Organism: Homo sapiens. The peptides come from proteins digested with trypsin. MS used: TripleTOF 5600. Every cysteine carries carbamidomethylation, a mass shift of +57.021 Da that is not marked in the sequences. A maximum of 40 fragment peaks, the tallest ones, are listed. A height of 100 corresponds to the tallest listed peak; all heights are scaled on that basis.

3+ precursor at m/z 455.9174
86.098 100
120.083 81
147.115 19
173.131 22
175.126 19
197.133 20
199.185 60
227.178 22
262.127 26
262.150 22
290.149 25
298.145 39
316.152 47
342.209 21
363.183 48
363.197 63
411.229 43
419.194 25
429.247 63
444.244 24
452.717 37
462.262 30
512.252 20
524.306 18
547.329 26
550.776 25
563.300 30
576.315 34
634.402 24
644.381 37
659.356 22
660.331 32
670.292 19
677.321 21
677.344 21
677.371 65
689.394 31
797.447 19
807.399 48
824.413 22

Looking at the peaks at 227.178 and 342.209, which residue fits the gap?
The gap amounts to 115.031; the matching residue is aspartate (D) at residue mass 115.027.

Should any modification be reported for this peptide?
No, there is none to report.

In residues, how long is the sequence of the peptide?
It contains 12 residues.

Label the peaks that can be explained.
147.115 (y1), 363.183 (y3), 462.262 (y4), 563.300 (y5), 677.344 (y6), 824.413 (y7), 227.178 (b2), 342.209 (b3), 689.394 (b6), 444.244 (y4-H2O), 660.331 (y6-NH3), 807.399 (y7-NH3), 411.229 (b4-H2O), 524.306 (b5-H2O), 199.185 (a2), 298.145 (IDS-H2O internal), 316.152 (IDS internal), 86.098 (immonium L/I), 120.083 (immonium F)

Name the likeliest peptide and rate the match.
IIDSLFNTVTDK, probability 99%

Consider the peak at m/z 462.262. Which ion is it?
The peak at m/z 462.262 is assigned to y4, which represents the last 4 residues (VTDK), charge 1+.

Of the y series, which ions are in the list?
y1, y3, y4, y5, y6 and y7.

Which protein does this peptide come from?
UDP-glucose 6-dehydrogenase (UGDH, O60701), residues 318 to 329.

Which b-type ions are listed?
b2, b3 and b6.